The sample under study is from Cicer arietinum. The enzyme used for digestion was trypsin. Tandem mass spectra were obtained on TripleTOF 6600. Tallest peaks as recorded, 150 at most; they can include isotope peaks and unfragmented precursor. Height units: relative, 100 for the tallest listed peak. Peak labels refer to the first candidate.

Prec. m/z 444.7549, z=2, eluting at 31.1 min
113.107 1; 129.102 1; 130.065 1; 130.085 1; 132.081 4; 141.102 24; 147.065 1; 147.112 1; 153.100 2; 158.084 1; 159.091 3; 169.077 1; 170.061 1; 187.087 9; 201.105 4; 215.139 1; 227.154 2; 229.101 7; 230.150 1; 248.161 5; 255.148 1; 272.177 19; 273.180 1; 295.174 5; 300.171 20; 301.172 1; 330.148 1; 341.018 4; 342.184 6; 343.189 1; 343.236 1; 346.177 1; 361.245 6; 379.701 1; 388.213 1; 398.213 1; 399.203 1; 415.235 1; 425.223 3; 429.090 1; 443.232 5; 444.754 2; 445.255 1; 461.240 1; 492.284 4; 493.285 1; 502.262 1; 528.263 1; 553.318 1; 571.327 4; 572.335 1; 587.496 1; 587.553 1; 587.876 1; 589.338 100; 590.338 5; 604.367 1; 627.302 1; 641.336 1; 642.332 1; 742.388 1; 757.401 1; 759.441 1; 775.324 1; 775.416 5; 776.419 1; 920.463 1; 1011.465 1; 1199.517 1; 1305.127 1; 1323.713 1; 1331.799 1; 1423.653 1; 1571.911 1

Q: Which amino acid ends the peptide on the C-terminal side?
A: Lysine, symbol K.

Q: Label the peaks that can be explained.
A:
147.112 → y1 +K
248.161 → y2 +T
361.245 → y3 +L
492.284 → y4 +M
589.338 → y5 +P
295.174 → y5++
775.416 → y6 +W
388.213 → y6++
300.171 → b2 +LW
528.263 → b4 +PM
742.388 → b6 +LT
129.102 → y1-H2O
130.085 → y1-NH3
230.150 → y2-H2O
343.236 → y3-H2O
571.327 → y5-H2O
757.401 → y6-H2O
379.701 → y6-NH3++
272.177 → a2
444.754 → parent++
201.105 → internal PM-CO
215.139 → internal LT
229.101 → internal PM
342.184 → internal PML
346.177 → internal MLT
443.232 → internal PMLT
159.091 → imm. W
273.180 → a2 M+1
301.172 → b2 M+1
343.189 → internal PML M+1
445.255 → parent++ M+1
493.285 → y4 M+1
572.335 → y5-H2O M+1
590.338 → y5 M+1
776.419 → y6 M+1

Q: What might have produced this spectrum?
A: LWPMLTK
Match confidence: 0.99
Alternatives: none in contention